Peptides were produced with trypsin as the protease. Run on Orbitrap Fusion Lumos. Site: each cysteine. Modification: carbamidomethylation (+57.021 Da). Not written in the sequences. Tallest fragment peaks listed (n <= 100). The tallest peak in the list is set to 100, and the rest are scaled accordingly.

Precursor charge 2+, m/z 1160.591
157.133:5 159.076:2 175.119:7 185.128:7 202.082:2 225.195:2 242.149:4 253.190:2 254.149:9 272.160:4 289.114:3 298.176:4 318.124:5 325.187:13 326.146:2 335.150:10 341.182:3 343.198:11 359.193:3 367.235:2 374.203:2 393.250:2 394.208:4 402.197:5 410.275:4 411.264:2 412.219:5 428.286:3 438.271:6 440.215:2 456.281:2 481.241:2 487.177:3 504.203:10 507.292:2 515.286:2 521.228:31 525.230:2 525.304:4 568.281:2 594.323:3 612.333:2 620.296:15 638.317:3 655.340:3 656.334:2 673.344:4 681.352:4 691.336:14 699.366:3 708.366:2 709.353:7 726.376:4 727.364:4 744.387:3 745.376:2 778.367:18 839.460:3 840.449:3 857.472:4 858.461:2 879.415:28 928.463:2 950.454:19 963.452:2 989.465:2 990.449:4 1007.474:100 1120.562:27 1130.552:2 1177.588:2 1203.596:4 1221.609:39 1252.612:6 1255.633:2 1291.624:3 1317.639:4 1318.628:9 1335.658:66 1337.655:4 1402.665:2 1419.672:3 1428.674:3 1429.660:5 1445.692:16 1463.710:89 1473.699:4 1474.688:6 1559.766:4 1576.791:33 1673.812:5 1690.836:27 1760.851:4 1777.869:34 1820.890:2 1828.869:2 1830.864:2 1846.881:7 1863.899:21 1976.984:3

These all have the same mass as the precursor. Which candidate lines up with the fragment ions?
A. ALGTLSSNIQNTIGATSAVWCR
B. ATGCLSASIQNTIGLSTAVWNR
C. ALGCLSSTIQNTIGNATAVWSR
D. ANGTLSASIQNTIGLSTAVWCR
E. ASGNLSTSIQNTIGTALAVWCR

A

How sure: confident, 99%
What each peak is:
ion	m/z
y9	1007.474
y13	1463.710
y12	1335.658
y11	1221.609
y16	1777.869
y14	1576.791
y3	521.228
y7	879.415
y10	1120.562
y15	1690.836
y8	950.454
y6	778.367
y13-18	1445.692
y4	620.296
y5	691.336
b4-18	325.187
b4	343.198
y2	335.150
y3-17	504.203
LGT-18 internal	254.149
y12-17	1318.628
b2	185.128
y1	175.119
y17-18	1846.881
b5-18	438.271
y15-17	1673.812
LSSN internal	402.197
a2	157.133
y2-17	318.124
LGT internal	272.160
y11-18	1203.596
b8-17	727.364
y16-17	1760.851
b8-18	726.376
b3	242.149
y9-17	990.449
b9	857.472
y12-18	1317.639
b6-18	525.304
y14-17	1559.766
b8	744.387
a5	428.286
b9-17	840.449
GTLS internal	359.193
SSN internal	289.114
b9-18	839.460
b5	456.281
y9-18	989.465
b7-18	612.333
GT internal	159.076
SN internal	202.082